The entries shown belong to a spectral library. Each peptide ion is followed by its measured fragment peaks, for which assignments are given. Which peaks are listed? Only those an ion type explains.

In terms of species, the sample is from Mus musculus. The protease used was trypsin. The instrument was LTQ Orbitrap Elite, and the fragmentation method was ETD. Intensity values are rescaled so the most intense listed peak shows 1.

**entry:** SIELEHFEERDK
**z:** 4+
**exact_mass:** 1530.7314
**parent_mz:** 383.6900
|m/e|rel_int|Annotation|
|-----|-----|-----|
|701.833|1.00|c11++|
|472.721|0.98|z7++|
|266.136|0.92|z4++|
|589.319|0.78|c5|
|644.320|0.69|c10++|
|566.269|0.65|c9++|
|330.657|0.65|z5++|
|402.223|0.64|z3|
|1002.487|0.61|c8|
|246.121|0.59|z2|
|658.305|0.59|z10++|
|873.445|0.50|c7|
|404.191|0.44|z6++|
|460.276|0.42|c4|
|218.150|0.42|c2|
|726.376|0.41|c6|
|537.242|0.36|z8++|
|945.439|0.34|z7+H|
|531.265|0.33|z4|
|593.784|0.29|z9++|
|347.192|0.24|c3|
|1316.617|0.19|z10+H|
|1074.483|0.18|z8+H|
|808.383|0.17|z6+H|
|661.313|0.15|z5+H|
|1287.634|0.14|c10|
|1131.531|0.13|c9|
|807.376|0.11|z6|
|715.351|0.10|z11++ isotope|
|1187.571|0.09|z9+H|
|714.848|0.09|z11++|
|131.094|0.07|z1|
|437.228|0.07|c7++|
|944.427|0.06|z7|
|363.695|0.06|c6++|
|1402.669|0.05|c11|
|201.615|0.05|z3++|
|147.113|0.05|y1|
Probability correct: 99%

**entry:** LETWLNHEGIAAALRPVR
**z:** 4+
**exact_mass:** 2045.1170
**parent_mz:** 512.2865
|m/e|rel_int|Annotation|
|-----|-----|-----|
|159.100|1.00|z1|
|945.029|0.95|c17++|
|894.996|0.84|z16++ isotope|
|568.838|0.68|z11++|
|547.288|0.65|c4|
|750.929|0.62|z14++|
|260.160|0.61|c2|
|894.490|0.50|z16++|
|911.469|0.48|c7|
|641.329|0.45|c11++|
|660.368|0.43|c5|
|383.742|0.40|z7++|
|640.019|0.39|z17+++ isotope|
|694.386|0.38|z13++|
|348.224|0.33|z6++|
|766.490|0.33|z7|
|774.415|0.28|c6|
|1352.688|0.26|c12|
|768.918|0.25|c14++|
|1789.968|0.24|c16|
|1281.643|0.24|c11|
|605.816|0.23|c10++|
|844.462|0.23|z15++ isotope|
|624.407|0.22|z5|
|637.370|0.21|z12++|
|837.517|0.21|z8|
|639.680|0.21|z17+++|
|1137.675|0.20|z11+H|
|712.371|0.19|c13++|
|258.171|0.18|z2|
|1210.625|0.17|c10|
|361.209|0.17|c3|
|1040.519|0.16|c8|
|843.967|0.16|z15++|
|175.119|0.15|y1|
Probability correct: 99%

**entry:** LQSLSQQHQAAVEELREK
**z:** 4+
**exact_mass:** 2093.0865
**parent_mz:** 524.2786
|m/e|rel_int|Annotation|
|-----|-----|-----|
|983.507|1.00|c17++ isotope|
|918.983|0.73|z16++|
|459.294|0.59|c4|
|983.002|0.53|c17++|
|818.912|0.48|z14++|
|260.136|0.48|z2|
|918.491|0.39|c16++|
|775.399|0.36|z13++|
|783.901|0.34|c14++|
|546.327|0.33|c5|
|656.001|0.29|c17+++ isotope|
|654.853|0.28|c12++|
|529.322|0.28|z4|
|259.176|0.27|c2|
|719.374|0.23|c13++|
|840.438|0.22|c15++|
|674.382|0.22|c6|
|578.808|0.20|z10++|
|1550.785|0.20|z13+H|
|711.370|0.20|z12++|
|346.213|0.18|c3|
|939.513|0.18|c8|
|655.671|0.17|c17+++|
|1836.961|0.17|z16|
|658.364|0.16|z5|
|416.237|0.15|z3|
|131.094|0.14|z1|
|875.454|0.13|z15++|
Probability correct: 99%